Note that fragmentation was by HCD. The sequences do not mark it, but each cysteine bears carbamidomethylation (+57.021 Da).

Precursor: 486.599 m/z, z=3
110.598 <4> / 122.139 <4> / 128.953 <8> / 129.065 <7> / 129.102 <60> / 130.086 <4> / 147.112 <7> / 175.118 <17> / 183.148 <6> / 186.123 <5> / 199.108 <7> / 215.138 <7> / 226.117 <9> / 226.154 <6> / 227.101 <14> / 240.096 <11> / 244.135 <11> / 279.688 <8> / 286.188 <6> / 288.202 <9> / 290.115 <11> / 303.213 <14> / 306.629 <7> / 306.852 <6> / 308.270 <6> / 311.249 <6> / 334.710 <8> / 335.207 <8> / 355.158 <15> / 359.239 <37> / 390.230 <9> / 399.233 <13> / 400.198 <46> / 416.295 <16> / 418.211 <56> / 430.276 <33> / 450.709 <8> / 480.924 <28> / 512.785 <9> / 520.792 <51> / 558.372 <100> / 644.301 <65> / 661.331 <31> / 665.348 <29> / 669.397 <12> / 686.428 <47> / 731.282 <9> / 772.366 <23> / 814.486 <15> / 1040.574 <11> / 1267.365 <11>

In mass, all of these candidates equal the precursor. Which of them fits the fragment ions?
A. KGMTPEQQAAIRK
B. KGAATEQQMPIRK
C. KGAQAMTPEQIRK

Selected: A, KGMTPEQQAAIRK. Matching b and y ions: 15 for A, 5 for B and 5 for C.

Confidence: secure
Labelled peaks: 129.102 is y1-18, 130.086 is y1-17, 147.112 is y1, 186.123 is b2, 199.108 is internal-TP, 227.101 is internal-PE, 279.688 is y5^2, 286.188 is y2-17, 290.115 is internal-GMT, 303.213 is y2, 335.207 is y6-17^2, 355.158 is internal-PEQ, 399.233 is y7-17^2, 400.198 is b4-18, 416.295 is y3, 418.211 is b4, 450.709 is b8^2, 480.924 is prec-17^3, 520.792 is y9^2, 558.372 is y5, 644.301 is b6, 665.348 is y12^2, 669.397 is y6-17, 686.428 is y6, 772.366 is b7, 814.486 is y7, 1040.574 is y9